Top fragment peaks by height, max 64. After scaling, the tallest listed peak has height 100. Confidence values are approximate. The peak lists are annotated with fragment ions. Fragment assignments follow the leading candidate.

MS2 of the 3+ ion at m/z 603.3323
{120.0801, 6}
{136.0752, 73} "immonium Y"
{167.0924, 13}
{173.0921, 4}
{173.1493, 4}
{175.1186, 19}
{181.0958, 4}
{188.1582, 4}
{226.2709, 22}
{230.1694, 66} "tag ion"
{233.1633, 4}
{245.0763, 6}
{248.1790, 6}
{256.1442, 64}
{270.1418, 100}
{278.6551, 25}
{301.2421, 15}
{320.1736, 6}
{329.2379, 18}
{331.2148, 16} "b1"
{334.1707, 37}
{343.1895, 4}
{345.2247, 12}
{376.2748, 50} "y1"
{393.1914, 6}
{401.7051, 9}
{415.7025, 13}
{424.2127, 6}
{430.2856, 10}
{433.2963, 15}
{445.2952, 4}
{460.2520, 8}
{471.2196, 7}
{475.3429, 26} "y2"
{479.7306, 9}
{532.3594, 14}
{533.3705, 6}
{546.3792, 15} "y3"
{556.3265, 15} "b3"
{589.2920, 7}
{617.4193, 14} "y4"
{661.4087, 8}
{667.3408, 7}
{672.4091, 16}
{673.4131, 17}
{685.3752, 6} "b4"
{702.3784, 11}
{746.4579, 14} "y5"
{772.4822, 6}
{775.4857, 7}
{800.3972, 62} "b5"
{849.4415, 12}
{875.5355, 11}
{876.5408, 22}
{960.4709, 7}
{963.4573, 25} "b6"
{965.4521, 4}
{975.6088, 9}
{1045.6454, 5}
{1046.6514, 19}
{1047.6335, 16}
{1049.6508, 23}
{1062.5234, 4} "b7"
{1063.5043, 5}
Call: [TMT6plex]-TPQEDYVEAAVK[TMT6plex], probability 99%
Modified residues: a TMT 6/10/11-plex tag on the N-terminus and a TMT 6/10/11-plex tag on K12
Formula: C75[13C]8H132N16[15N]2O26
Error: -1.0 ppm
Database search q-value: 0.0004
Taxon: Homo sapiens
Measured neutral mass: 1806.975 Da
Stretches of unproven order: P2-Q3

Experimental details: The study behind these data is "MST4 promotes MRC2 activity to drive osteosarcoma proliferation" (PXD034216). Source species: Homo sapiens. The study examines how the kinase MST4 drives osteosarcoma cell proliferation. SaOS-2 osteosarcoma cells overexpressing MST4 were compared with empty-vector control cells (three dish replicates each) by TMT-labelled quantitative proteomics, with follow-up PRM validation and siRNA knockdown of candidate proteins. Conditions of this sample: strain: SaOS-2; material: osteosarcoma cells; tmt mix: MST4 overexpression and empty vector control, three replicates each. The sample was digested using trypsin. Instrument used: Orbitrap Fusion. Fragmentation used: HCD.